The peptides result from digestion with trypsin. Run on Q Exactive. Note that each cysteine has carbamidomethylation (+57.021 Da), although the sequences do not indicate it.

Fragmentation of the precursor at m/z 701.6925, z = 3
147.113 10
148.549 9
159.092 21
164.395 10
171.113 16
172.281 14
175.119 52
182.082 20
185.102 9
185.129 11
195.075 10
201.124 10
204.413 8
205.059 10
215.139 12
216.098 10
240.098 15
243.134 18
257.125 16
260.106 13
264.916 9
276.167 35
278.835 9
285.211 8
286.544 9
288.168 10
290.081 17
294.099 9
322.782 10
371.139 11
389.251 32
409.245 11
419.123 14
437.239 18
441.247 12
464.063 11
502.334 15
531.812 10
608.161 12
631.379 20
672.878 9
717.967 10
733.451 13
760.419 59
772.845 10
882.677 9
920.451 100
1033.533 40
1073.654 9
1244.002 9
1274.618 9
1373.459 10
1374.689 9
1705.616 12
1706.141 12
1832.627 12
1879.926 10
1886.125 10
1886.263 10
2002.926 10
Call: IAQQMQLEQICEELLTR
Assignment confidence: 99%
PTMs: only the fixed ones; Molecular formula: C88H151N25O30S2; Calculated monoisotopic mass: 2102.0500 Da; Precursor error: +2.7 ppm; Explained intensity: 41%; Bonds covered: 10 of 16; Neutral mass: 2102.056 Da
Peak labels:
147.113 10 none
148.549 9 none
159.092 21 none
164.395 10 none
171.113 16 none
172.281 14 none
175.119 52 y1
182.082 20 none
185.102 9 none
185.129 11 b2
195.075 10 none
201.124 10 none
204.413 8 none
205.059 10 none
215.139 12 none
216.098 10 none
240.098 15 none
243.134 18 none
257.125 16 none
260.106 13 none
264.916 9 none
276.167 35 y2
278.835 9 none
285.211 8 none
286.544 9 none
288.168 10 none
290.081 17 none
294.099 9 none
322.782 10 none
371.139 11 none
389.251 32 y3
409.245 11 none
419.123 14 int(CEE)
437.239 18 none
441.247 12 b4
464.063 11 none
502.334 15 y4
531.812 10 none
608.161 12 none
631.379 20 y5
672.878 9 none
717.967 10 none
733.451 13 none
760.419 59 y6
772.845 10 none
882.677 9 none
920.451 100 y7
1033.533 40 y8
1073.654 9 none
1244.002 9 none
1274.618 9 none
1373.459 10 none
1374.689 9 none
1705.616 12 none
1706.141 12 none
1832.627 12 none
1879.926 10 none
1886.125 10 none
1886.263 10 none
2002.926 10 none